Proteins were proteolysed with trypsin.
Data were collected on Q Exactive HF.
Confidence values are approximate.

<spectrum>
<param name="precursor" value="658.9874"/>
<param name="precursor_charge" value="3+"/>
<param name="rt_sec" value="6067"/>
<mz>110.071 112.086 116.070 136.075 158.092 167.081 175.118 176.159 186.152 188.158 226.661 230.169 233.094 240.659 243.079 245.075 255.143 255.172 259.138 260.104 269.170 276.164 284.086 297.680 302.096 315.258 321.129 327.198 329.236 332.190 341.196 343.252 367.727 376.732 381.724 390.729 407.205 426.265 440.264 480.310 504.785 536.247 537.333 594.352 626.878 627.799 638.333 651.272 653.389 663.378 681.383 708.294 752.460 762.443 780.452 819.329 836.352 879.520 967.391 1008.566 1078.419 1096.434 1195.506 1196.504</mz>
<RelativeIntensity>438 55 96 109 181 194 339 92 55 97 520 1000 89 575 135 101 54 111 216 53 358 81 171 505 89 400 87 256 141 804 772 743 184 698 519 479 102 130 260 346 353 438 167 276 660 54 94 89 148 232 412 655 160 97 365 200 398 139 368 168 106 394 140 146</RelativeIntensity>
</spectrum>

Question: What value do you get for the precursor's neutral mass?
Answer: 1973.940 Da, i.e. (m/z − 1.00728) × 3.

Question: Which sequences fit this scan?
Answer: [+229.1629]-IHGGSVVEMQGDEMTR [secure, 99%]

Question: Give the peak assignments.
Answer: imm H 110.071, imm R-NH3 112.086, y1-NH3+ 158.092, y1+ 175.118, cleaved tag 230.169, internal MT 233.094, b2++ 240.659, internal DE 245.075, y2-NH3+ 259.138, internal MQ 260.104, b3++ 269.170, y2+ 276.164, internal GDE-H2O 284.086, b4++ 297.680, internal GDE 302.096, a1+ 315.258, b5-H2O++ 332.190, b5++ 341.196, b1+ 343.252, b6-H2O++ 381.724, b6++ 390.729, y3+ 407.205, b7++ 440.264, b2+ 480.310, b8++ 504.785, y4+ 536.247, b3+ 537.333, b4+ 594.352, y5+ 651.272, a5+ 653.389, b5-H2O+ 663.378, b5+ 681.383, y6+ 708.294, a6+ 752.460, b6-H2O+ 762.443, b6+ 780.452, y7-NH3+ 819.329, y7+ 836.352, b7+ 879.520, y8+ 967.391, b8+ 1008.566, y9-H2O+ 1078.419, y9+ 1096.434, y10+ 1195.506, y10+ M+1 1196.504

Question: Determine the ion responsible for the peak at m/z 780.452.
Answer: The ion at m/z 780.452 is b6+, corresponding to the first 6 residues (IHGGSV), charge 1+.

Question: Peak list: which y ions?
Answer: y1, y2, y3, y4, y5, y6, y7, y8, y9 and y10.